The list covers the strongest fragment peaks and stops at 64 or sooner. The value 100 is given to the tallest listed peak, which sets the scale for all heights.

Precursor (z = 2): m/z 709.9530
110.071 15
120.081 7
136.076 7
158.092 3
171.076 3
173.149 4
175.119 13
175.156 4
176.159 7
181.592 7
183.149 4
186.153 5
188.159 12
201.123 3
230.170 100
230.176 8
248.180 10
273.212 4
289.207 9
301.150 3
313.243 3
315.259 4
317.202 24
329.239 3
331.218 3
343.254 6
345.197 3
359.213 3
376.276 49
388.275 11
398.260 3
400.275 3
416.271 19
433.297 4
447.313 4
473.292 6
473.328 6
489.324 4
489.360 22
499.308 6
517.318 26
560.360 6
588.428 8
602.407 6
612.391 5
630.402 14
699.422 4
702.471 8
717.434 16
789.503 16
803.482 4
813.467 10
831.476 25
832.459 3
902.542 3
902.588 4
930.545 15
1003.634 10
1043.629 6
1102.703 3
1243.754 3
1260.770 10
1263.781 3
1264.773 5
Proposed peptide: [TMT6plex]-SVTLSNVLK[TMT6plex] (confidence 99%)
PTMs: a TMT 6/10/11-plex tag on the N-terminus and a TMT 6/10/11-plex tag on K9
Chemical formula: C58[13C]8H117N13[15N]2O18
Monoisotopic mass: 1417.8910 Da
Precursor mass error: +0.3 ppm
Backbone bonds with an ion: 8 of 8
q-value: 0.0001
Fragment matches: 376.276 -> y1 +K[TMT6plex]; 489.360 -> y2 +L; 588.428 -> y3 +V; 702.471 -> y4 +N; 789.503 -> y5 +S; 902.588 -> y6 +L; 1003.634 -> y7 +T; 1102.703 -> y8 +V; 317.202 -> b1 +[TMT6plex]-S; 416.271 -> b2 +V; 517.318 -> b3 +T; 630.402 -> b4 +L; 717.434 -> b5 +S; 831.476 -> b6 +N; 930.545 -> b7 +V; 1043.629 -> b8 +L; 398.260 -> b2-H2O; 499.308 -> b3-H2O; 612.391 -> b4-H2O; 699.422 -> b5-H2O; 813.467 -> b6-H2O; 289.207 -> a1; 388.275 -> a2; 489.324 -> a3; 602.407 -> a4; 803.482 -> a6; 201.123 -> internal VT; 301.150 -> internal SNV; 230.170 -> whole tag

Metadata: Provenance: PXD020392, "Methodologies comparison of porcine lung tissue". Derived from Sus scrofa domesticus. Experimental condition: material: lung tissue; tmt mix: control and hydrogen sulfide inhalation lung samples; fraction: fraction 4. Digestion protease: trypsin. Mass spectrometer: Orbitrap Fusion Lumos. Fragmentation method: HCD.